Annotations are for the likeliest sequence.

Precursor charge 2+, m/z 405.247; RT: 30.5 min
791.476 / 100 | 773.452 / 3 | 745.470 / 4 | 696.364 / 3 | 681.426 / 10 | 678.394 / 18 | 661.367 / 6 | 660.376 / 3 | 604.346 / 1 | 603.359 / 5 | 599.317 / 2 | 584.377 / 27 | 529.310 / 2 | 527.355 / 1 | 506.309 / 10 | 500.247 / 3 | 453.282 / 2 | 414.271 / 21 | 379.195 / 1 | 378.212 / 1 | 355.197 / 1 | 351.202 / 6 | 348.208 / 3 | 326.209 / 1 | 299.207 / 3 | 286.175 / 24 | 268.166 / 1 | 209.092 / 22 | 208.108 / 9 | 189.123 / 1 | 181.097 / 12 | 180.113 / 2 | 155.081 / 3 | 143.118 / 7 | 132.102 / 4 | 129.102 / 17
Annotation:
584.38	y6
286.18	y3
209.09	b2-NH3
414.27	y4
678.39	b7
506.31	b5-H2O
681.43	y7
208.11	b2-H2O
661.37	b7-NH3
603.36	b6-H2O
132.10	y1
660.38	b7-H2O
155.08	internal PG
299.21	internal GLK
378.21	b4-H2O
189.12	y2
604.35	b6-NH3
379.20	b4-NH3
527.36	y5
268.17	y3-H2O
Shortlist:
1. QPGLKPGL (confidence 99%)
Calculated mass: 808.4807 Da; Matched intensity: 50%; Backbone bonds with an ion: 7 of 7; Source protein: Focadhesin (FOCAD, Q5VW36); Position in protein: 826-833; Species: Homo sapiens; Neutral mass: 808.479 Da

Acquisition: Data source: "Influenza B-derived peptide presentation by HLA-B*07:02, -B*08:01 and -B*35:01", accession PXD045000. The sample originates from Homo sapiens. Sample conditions: strain: C1R.B*07:02; material: B-lymphoblastoid cells; genotype: transfected with HLA-B*07:02; treatment: uninfected; extract: HLA class I peptides immunopurified with W6/32 antibody; fraction: pool 2. A protease was not used on the sample before the peptides were measured. The mass spectrometer used for acquisition was Q Exactive.